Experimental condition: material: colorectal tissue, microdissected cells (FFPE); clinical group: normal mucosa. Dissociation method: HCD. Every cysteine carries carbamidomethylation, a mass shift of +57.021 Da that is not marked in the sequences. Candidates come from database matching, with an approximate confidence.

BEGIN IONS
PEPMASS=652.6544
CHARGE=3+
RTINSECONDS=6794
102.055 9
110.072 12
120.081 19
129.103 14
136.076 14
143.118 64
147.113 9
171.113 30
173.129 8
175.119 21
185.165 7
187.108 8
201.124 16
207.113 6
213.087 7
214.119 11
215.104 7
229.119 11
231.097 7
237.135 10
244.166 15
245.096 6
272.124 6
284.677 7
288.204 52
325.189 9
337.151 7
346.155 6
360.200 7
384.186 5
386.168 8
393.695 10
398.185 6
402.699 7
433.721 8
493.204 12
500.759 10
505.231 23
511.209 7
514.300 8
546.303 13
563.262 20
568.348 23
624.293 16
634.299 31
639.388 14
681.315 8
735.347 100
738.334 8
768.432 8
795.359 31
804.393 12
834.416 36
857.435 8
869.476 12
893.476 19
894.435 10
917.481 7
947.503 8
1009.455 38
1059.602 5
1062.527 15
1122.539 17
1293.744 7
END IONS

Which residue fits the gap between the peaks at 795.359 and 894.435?
The distance between the peaks is 99.076, which fits the residue mass of valine (V), 99.068.

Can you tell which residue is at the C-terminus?
Arginine (R)

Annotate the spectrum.
175.119 y1 +R
288.204 y2 +I
563.262 y4 +CD
634.299 y5 +A
735.347 y6 +T
834.416 y7 +V
947.503 y8 +L
1062.527 y9 +D
237.135 b2 +VH
511.209 b5 +GGC
624.293 b6 +I
681.315 b7 +G
738.334 b8 +G
795.359 b9 +G
398.185 b9²⁺
894.435 b10 +V
1009.455 b11 +D
505.231 b11²⁺
1122.539 b12 +L
493.204 b5-H2O
143.118 internal IG-CO
171.113 internal IG
173.129 internal VT-CO
187.108 internal VD-CO
201.124 internal VT
214.119 internal GGV
215.104 internal VD
229.119 internal DL
272.124 internal GVD
110.072 immonium H

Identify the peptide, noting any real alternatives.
{"VHGGCIGGGVDLVTACDIR": "99%"}

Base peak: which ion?
Peak m/z 735.347 -> y6: the last 6 residues (TACDIR), charge 1+.

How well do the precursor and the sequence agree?
Error in ppm: +3.1 (calculated m/z 652.6524).